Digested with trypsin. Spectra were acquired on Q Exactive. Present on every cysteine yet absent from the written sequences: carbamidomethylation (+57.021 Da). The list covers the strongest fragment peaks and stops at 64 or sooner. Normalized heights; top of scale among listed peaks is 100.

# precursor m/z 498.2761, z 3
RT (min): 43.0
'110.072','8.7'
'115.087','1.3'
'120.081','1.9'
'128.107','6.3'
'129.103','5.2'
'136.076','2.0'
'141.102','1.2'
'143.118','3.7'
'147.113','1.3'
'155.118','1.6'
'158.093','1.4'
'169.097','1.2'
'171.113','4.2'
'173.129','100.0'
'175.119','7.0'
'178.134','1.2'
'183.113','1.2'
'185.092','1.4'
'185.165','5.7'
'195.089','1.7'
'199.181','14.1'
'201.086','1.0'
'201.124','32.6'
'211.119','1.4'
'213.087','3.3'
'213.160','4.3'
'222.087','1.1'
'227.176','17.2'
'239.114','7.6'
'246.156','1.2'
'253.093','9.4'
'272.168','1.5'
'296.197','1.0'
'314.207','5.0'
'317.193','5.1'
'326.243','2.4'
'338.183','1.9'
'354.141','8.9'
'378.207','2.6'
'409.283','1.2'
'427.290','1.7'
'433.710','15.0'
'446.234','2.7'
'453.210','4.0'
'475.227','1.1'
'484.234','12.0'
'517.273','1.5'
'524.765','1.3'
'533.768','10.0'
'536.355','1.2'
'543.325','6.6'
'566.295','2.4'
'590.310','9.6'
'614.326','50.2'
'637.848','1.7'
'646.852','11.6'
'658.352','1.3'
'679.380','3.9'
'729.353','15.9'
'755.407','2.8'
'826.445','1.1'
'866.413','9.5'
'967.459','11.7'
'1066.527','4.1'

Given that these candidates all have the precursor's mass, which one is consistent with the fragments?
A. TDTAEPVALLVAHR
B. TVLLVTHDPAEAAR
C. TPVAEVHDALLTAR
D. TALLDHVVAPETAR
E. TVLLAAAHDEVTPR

Chosen: B (TVLLVTHDPAEAAR). b and y ions matched: 1 for A, 18 for B, 3 for C, 2 for D and 9 for E.

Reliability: near certain, 99%
Fragment ions: 110.07 -> H immonium; 141.10 -> internal PA-CO; 158.09 -> y1-NH3; 169.10 -> internal PA; 173.13 -> a2; 175.12 -> y1; 183.11 -> b2-H2O; 185.09 -> internal DP-CO; 185.17 -> internal VL-CO; 199.18 -> internal LL-CO; 201.09 -> internal AE; 201.12 -> b2; 211.12 -> internal TH-CO; 213.09 -> internal DP; 213.16 -> internal VL; 227.18 -> internal LL; 239.11 -> internal TH; 246.16 -> y2; 253.09 -> internal HD; 296.20 -> b3-H2O; 314.21 -> b3; 317.19 -> y3; 326.24 -> internal VLL; 338.18 -> internal VTH; 354.14 -> internal THD; 409.28 -> b4-H2O; 427.29 -> b4; 433.71 -> y8++; 446.23 -> y4; 453.21 -> internal VTHD; 475.23 -> y9-H2O++; 484.23 -> y9++; 517.27 -> y5; 524.77 -> y10-H2O++; 533.77 -> y10++; 590.31 -> y11++; 614.33 -> y6; 637.85 -> y12-H2O++; 646.85 -> y12++; 729.35 -> y7; 866.41 -> y8; 967.46 -> y9; 1066.53 -> y10